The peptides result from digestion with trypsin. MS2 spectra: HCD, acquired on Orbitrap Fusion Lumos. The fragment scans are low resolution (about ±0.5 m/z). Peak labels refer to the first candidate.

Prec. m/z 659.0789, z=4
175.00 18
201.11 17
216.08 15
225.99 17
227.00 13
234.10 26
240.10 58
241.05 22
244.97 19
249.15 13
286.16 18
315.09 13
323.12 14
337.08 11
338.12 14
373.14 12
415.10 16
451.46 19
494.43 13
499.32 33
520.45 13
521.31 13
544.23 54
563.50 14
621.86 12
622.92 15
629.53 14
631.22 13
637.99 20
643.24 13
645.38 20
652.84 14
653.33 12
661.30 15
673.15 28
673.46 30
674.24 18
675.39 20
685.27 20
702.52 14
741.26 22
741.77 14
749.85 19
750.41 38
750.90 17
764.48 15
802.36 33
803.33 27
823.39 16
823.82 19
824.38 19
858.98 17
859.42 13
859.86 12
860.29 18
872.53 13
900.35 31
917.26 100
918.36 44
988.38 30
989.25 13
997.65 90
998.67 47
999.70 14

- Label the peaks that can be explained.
  234.10 y2; 675.39 y6; 900.35 y8; 997.65 y9; 499.32 y9++; 563.50 y10++; 685.27 y12++; 750.41 y13++; 823.39 y14++; 286.16 b2; 415.10 b3; 544.23 b4; 673.15 b5; 337.08 b5++; 802.36 b6; 917.26 b7; 988.38 b8; 216.08 y2-H2O; 918.36 b7 isotope; 989.25 b8 isotope; 998.67 y9 isotope

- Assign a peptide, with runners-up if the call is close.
  REEEEEDAFEDEKPPKKSLLSK - near certain